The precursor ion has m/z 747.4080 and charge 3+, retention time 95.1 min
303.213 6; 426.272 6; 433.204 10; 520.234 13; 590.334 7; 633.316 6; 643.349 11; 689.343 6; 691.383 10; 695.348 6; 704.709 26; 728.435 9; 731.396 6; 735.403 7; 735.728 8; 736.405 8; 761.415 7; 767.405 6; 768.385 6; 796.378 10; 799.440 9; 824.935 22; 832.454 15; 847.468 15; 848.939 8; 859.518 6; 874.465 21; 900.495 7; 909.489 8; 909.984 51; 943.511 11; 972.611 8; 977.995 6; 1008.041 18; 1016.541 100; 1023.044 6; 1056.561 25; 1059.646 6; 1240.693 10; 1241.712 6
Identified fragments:
303.213	y2 +KR
761.415	y6
832.454	y7 +A
943.511	y17++
1008.041	y18++ +E
1056.561	y19++ +P
704.709	y19+++
909.489	b8
731.396	b14-H2O++
Likeliest peptide: KPELEAQLIAESVASQ(+0.98)LEKR
Est. probability: 0.85
Mods: deamidation on Q16
Formula: C97H166N26O34
Monoisotopic mass: 2239.2060 Da
Precursor mass error: -1.7 ppm
Measured neutral mass: 2239.202 Da

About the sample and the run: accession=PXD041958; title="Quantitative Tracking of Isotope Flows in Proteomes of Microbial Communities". Recorded for this sample: organism: acid mine drainage microbial community; material: biofilm; time: time point 0; setting: laboratory bioreactor, 40 °C, aerobic. The digest was prepared with trypsin. Note that the data were acquired on LTQ Orbitrap Velos with CID fragmentation.